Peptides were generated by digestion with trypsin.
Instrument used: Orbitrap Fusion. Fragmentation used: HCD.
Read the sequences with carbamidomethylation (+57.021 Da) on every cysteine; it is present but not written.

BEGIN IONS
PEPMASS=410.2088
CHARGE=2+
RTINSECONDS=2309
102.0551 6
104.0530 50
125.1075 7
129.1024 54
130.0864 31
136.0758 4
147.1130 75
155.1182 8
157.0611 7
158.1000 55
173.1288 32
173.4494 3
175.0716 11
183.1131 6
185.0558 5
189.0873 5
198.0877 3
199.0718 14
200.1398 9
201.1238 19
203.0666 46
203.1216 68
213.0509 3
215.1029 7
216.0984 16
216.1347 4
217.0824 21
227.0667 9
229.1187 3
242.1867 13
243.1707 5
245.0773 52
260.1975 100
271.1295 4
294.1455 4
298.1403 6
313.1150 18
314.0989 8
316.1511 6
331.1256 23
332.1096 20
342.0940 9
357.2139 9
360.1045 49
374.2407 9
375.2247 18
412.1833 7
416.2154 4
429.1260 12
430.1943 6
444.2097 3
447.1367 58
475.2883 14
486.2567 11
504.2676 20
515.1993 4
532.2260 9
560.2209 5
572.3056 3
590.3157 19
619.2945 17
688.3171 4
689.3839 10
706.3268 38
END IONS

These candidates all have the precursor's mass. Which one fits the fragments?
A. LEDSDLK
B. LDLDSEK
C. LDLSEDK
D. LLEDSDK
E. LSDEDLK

(E)
Counting the matched b and y ions gives 5 for A, 3 for B, 3 for C, 2 for D and 9 for E.

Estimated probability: 95%
Competing matches: ISDEDIK, 5%
Matched peaks (best match): 102.0551 imm E, 129.1024 y1-H2O, 130.0864 y1-NH3, 147.1130 y1, 173.1288 a2, 183.1131 b2-H2O, 201.1238 b2, 242.1867 y2-H2O, 243.1707 y2-NH3, 260.1975 y2, 298.1403 b3-H2O, 314.0989 internal SDE-H2O, 316.1511 b3, 332.1096 internal SDE, 342.0940 internal DED-H2O, 357.2139 y3-H2O, 360.1045 internal DED, 375.2247 y3, 447.1367 internal SDED, 486.2567 y4-H2O, 504.2676 y4, 532.2260 a5, 560.2209 b5, 619.2945 y5, 688.3171 y6-H2O, 706.3268 y6
Probably mixed in: MVDTNIK (2+, m/z 410.72): 374.2407 y3, 475.2883 y4, 590.3157 y5, 689.3839 y6